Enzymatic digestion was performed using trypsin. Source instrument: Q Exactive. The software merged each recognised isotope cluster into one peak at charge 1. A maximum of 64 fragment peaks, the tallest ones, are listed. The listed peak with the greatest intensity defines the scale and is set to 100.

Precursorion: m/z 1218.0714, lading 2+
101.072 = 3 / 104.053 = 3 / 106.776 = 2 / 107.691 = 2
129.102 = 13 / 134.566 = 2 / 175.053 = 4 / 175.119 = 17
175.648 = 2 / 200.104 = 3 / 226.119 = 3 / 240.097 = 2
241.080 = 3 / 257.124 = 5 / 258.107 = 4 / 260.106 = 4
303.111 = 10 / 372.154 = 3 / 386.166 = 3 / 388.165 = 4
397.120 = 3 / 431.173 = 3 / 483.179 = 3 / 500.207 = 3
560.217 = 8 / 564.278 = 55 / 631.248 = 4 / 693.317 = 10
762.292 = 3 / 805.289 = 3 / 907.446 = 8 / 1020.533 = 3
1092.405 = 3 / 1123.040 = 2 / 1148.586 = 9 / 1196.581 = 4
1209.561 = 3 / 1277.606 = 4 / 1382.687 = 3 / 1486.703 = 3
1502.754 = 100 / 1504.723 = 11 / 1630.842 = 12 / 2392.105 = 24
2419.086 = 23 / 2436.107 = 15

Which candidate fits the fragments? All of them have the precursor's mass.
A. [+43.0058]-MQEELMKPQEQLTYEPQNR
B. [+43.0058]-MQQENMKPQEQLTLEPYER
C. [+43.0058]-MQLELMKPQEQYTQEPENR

Select B ([+43.0058]-MQQENMKPQEQLTLEPYER).

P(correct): 0.85
Labelled peaks:
mz,ion
175.12,y1
564.28,y4
693.32,y5
907.45,y7
1020.53,y8
1148.59,y9
1502.75,y12
1630.84,y13
175.05,b1
303.11,b2
431.17,b3
560.22,b4
805.29,b6
1209.56,precursor-NH3++
226.12,int(PQ)
240.10,int(QE-H2O)
257.12,int(QQ)
258.11,int(QE)
372.15,int(QEN)
386.17,int(QQE)
500.21,int(QQEN)
101.07,imm Q
104.05,imm M